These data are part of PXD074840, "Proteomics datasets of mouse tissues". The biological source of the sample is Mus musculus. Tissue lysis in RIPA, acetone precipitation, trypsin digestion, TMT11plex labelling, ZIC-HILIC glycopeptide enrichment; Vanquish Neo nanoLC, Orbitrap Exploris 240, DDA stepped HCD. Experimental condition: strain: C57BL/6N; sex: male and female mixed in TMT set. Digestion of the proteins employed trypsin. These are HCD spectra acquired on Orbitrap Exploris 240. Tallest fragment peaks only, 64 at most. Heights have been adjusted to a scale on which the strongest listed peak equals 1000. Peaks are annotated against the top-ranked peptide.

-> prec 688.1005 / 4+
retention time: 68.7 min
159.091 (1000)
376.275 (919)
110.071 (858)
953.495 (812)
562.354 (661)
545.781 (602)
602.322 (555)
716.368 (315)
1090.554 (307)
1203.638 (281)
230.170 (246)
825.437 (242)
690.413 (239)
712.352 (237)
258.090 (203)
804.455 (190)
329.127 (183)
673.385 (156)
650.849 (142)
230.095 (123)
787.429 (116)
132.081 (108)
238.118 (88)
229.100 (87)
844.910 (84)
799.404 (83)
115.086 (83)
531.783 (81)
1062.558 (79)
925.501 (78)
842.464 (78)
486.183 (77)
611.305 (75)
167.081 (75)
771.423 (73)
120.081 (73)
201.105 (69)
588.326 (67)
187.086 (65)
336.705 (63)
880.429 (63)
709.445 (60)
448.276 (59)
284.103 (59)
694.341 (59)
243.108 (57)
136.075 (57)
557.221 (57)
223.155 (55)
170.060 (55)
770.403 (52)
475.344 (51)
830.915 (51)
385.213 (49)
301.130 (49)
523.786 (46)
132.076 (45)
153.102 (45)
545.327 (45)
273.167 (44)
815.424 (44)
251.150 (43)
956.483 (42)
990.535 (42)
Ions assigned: y1 +K[TMT6plex] = 376.275 | y2 +W = 562.354 | y3 +Q = 690.413 | y4 +N = 804.455 | y5 +W = 990.535 | b3 +[TMT6plex]-MSY = 611.305 | b4 +T = 712.352 | b5 +L = 825.437 | b6 +Q = 953.495 | b7 +H = 1090.554 | b7 2+ = 545.781 | b8 +L = 1203.638 | b8 2+ = 602.322 | b9 2+ +P = 650.849 | b10 2+ +M = 716.368 | b12 2+ +PC[Carbamidomethyl] = 844.910 | b13 2+ +A = 880.429 | y2-NH3 = 545.327 | y2-NH3 2+ = 273.167 | y3-NH3 = 673.385 | y4-NH3 = 787.429 | b4-H2O = 694.341 | a6 = 925.501 | a7 = 1062.558 | internal-PM-CO = 201.105 | internal-HL-CO = 223.155 | internal-PM = 229.100 | internal-PC[Carbamidomethyl]-CO = 230.095 | internal-NQ = 243.108 | internal-HL = 251.150 | internal-PC[Carbamidomethyl] = 258.090 | internal-WN = 301.130 | internal-PC[Carbamidomethyl]A = 329.127 | internal-PMPC[Carbamidomethyl] = 486.183 | internal-PMPC[Carbamidomethyl]A = 557.221 | H immonium = 110.071 | Y immonium = 136.075 | W immonium = 159.091 | tag ion = 230.170
Proposed sequence: [TMT6plex]-MSYTLQHLPMPC[Carbamidomethyl]AWNQWK[TMT6plex]
Confidence in the match: 0.99
Modifications: a TMT 6/10/11-plex tag on the N-terminus, carbamidomethylation on C12 and a TMT 6/10/11-plex tag on K18
Matched intensity: 86%
Backbone bonds with an ion: 14 of 17
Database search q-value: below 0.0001
Organism: Mus musculus
Precursor neutral mass: 2748.373 Da